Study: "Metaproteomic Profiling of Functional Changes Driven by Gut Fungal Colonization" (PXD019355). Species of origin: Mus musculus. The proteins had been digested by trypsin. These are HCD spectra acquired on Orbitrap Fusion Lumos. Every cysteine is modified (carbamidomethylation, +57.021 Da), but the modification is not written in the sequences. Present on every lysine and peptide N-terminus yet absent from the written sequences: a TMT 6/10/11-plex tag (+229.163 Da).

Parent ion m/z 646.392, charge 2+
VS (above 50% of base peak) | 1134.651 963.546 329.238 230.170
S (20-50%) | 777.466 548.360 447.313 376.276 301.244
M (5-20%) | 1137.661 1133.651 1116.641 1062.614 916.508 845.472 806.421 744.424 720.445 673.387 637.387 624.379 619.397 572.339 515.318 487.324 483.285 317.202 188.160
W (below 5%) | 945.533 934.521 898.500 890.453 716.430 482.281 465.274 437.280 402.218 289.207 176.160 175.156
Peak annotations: cleaved tag 230.170 | a1 301.244 | b1 329.238 | y1 376.276 | y2 447.313 | y7^2 482.281 | a2 487.324 | b2 515.318 | y3 548.360 | b3 572.339 | y4 619.397 | precursor-H2O^2 637.387 | b4 673.387 | a5 716.430 | y5 720.445 | b5 744.424 | y6 777.466 | b6 845.472 | b7-H2O 898.500 | b7 916.508 | y7-H2O 945.533 | y7 963.546
First choice: VWGTATAK (confidence 99%)
Mods: only the fixed ones | Formula: C54[13C]8H100N12[15N]2O15 | Monoisotopic mass: 1290.7702 Da | Matched intensity: 75% | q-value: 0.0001 | Observed mass: 1290.769 Da